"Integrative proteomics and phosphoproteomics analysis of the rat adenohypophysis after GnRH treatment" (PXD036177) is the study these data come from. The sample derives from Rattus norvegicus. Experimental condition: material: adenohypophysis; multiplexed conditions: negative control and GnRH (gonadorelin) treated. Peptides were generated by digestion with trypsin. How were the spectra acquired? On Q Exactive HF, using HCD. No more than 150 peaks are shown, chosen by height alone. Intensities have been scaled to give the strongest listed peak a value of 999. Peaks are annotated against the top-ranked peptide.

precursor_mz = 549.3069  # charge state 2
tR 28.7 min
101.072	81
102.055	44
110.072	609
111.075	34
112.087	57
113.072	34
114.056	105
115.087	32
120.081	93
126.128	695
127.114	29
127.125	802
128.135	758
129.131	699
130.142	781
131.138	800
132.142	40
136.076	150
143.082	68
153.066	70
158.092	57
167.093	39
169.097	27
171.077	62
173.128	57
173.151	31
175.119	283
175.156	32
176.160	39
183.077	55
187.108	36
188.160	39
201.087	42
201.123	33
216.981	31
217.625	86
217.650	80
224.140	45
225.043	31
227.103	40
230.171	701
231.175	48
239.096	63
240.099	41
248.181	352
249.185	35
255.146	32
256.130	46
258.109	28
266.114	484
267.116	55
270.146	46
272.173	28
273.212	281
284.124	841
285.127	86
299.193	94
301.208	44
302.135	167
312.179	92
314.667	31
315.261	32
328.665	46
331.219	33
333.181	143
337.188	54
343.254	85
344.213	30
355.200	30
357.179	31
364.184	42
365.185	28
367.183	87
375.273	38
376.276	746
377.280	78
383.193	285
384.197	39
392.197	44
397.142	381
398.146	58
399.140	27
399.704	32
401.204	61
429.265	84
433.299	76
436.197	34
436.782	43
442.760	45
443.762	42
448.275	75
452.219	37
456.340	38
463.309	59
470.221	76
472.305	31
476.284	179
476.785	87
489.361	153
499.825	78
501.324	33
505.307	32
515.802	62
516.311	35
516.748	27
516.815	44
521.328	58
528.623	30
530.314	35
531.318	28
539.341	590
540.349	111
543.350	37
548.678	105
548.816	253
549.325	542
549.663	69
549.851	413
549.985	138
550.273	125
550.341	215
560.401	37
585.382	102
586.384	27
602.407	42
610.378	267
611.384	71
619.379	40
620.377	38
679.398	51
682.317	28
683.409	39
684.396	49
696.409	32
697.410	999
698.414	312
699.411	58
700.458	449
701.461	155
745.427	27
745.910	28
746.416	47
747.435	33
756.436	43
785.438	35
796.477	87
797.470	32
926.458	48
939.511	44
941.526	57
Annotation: 697.410 y4, 284.124 b3-H2O, 127.125 reporter, 131.138 reporter, 130.142 reporter, 128.135 reporter, 376.276 y1, 230.171 cleaved tag, 129.131 reporter, 126.128 reporter, 539.341 y2, 698.414 y4 M+1, 383.193 b4-H2O, 610.378 y3, 302.135 b3, 136.076 Imm-Y, 540.349 y2 M+1, 114.056 b1, 796.477 y5, 285.127 b3-H2O M+1, 377.280 y1 M+1, 470.221 b5-H2O, 611.384 y3 M+1, 401.204 b4, 699.411 y4 M+2, 521.328 y2-H2O, 183.077 b2-H2O, 679.398 y4-H2O, 231.175 cleaved tag M+1, 201.087 b2, 132.142 reporter M+1, 384.197 b4-H2O M+1
Suggested sequence: [+42.0106]-ASTVSAYK[+229.1629] (very high)
Modified residues: acetylation on the N-terminus and a TMT 6/10/11-plex tag on K8; Source protein: Stathmin-3 (Stmn3, Q9JHU6); Position in protein: 2-9; Organism: Rattus norvegicus; Measured neutral mass: 1096.599 Da; Order not fixed by the main ion series: none